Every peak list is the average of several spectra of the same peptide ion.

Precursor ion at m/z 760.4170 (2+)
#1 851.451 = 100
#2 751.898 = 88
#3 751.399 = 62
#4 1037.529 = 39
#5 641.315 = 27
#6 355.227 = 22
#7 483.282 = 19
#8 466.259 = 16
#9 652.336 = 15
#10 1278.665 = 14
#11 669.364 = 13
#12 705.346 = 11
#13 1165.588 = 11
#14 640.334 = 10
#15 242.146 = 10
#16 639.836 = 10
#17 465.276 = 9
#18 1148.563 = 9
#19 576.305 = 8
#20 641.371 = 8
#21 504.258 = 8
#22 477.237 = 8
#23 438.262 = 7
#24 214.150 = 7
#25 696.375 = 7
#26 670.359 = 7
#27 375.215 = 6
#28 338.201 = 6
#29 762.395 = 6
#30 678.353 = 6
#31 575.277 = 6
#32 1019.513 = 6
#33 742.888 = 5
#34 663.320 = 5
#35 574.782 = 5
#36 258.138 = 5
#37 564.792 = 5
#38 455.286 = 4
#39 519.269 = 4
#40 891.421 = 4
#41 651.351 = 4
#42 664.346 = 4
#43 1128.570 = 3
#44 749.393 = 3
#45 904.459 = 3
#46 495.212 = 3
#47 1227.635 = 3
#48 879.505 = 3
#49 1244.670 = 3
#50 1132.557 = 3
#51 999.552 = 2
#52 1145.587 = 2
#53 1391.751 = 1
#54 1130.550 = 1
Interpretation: QLLQWPIHEVEK 99%
Modifications: none | Formula: C71H110N18O19 | Calculated monoisotopic mass: 1518.8195 Da | Share of listed intensity explained: 94% | Bond coverage: 9 of 11 | Source protein: Beta-fructofuranosidase, cell wall isozyme (P49174) | Location: 372-383 | Organism: Zea mays
Peak labels: 214.15 = a(2) | 242.15 = b(2) | 258.14 = y(2)-H2O | 338.20 = b(3)-NH3 | 355.23 = b(3) | 375.22 = y(3) | 455.29 = a(4) | 465.28 = b(4)-H2O | 466.26 = b(4)-NH3 | 477.24 = int. PIHE | 483.28 = b(4) | 495.21 = int. HEVE | 504.26 = y(4) | 519.27 = y(8)^2 | 564.79 = b(9)-NH3^2 | 574.78 = y(9)-NH3^2 | 575.28 = y(9)-NH3^2 M+1 | 576.31 = int. PIHEV | 639.84 = y(10)^2 | 640.33 = y(10)^2 M+1 | 641.32 = y(5) | 641.37 = a(5) | 651.35 = b(5)-H2O | 652.34 = b(5)-NH3 | 669.36 = b(5) | 670.36 = b(5) M+1 | 678.35 = b(11)-H2O^2 | 696.38 = y(11)^2 | 705.35 = int. PIHEVE | 749.39 = b(6)-NH3 | 751.40 = parent-H2O^2 | 751.90 = parent-NH3^2 | 851.45 = y(7) | 879.51 = b(7) | 1019.51 = y(8)-H2O | 1037.53 = y(8) | 1128.57 = b(9)-NH3 | 1145.59 = b(9) | 1148.56 = y(9)-NH3 | 1165.59 = y(9) | 1227.64 = b(10)-NH3 | 1244.67 = b(10) | 1278.67 = y(10) | 1391.75 = y(11)

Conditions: This sample is of Zea mays origin. Fragmentation = CID.